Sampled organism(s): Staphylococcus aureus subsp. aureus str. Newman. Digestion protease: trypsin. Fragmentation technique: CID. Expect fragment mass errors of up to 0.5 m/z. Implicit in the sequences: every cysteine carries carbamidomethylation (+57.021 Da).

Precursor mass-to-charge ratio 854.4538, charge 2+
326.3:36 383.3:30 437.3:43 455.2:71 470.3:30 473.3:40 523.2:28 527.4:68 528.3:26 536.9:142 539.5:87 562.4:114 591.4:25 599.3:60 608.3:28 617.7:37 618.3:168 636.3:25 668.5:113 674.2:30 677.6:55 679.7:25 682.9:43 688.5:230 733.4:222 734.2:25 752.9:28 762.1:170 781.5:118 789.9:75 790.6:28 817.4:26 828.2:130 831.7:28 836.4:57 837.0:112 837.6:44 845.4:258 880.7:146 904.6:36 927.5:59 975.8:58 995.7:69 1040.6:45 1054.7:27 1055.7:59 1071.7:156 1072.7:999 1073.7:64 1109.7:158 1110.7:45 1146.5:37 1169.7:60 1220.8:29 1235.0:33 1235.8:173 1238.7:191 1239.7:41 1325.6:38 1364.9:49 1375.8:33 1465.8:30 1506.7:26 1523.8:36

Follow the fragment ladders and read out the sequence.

The neutral mass is 1706.893 Da for the 2+ precursor at m/z 854.4538.

We read the y series from the C-terminus, starting from water plus a proton (19.018):
y? 562.4: +543.4 = a gap, left open
y? 677.6: +115.2 = D
y? 790.6: +113.0 = L/I
y? 904.6: +114.0 = N
y? 975.8: +71.2 = A
y? 1072.7: +96.9 = P
y? 1235.8: +163.1 = Y
y? 1364.9: +129.1 = E
y? 1465.8: +100.9 = T
Whole peptide (MH+) minus the last y ion: 242.1 = maybe E + L/I, or K/Q + N; order not shown

b series (read from the N-terminus; start 1.007, a proton):
b? 473.3: +472.3 = a gap, left open
b? 636.3: +163.0 = Y
b? 733.4: +97.1 = P
b? 1146.5: +413.1 = a gap, left open
b? 1523.8: +377.3 = a gap, left open
Whole peptide (MH+, less water) minus the last b ion: 166.1 = a gap, left open

That gives (242.1 Da)TEYPANLD(377.3 Da)(166.1 Da); these steps do not settle the rest. L is written for L/I.

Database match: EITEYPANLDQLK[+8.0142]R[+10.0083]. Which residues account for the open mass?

242.1 Da is EI, whose residues add up to 242.127.
377.3 Da is QLK[+8.0142], whose residues add up to 377.252.
166.1 Da is R[+10.0083], whose residues add up to 166.109.
Peptide mass: 1706.896 Da (calculated).

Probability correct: 99%
Matched peaks: 1072.7 y9, 845.4 parent-18(2+), 733.4 b6, 1235.8 y10, 618.3 b5-18, 536.9 y9(2+), 562.4 y4, 455.2 b4-18, 1073.7 y9 iso1, 1055.7 y9-17, 975.8 y8, 677.6 y5, 1364.9 y11, 473.3 b4, 1146.5 b10, 1523.8 b13, 326.3 b3-18, 904.6 y7, 1465.8 y12, 790.6 y6, 608.3 a5, 1054.7 y9-18, 1506.7 b13-17, 636.3 b5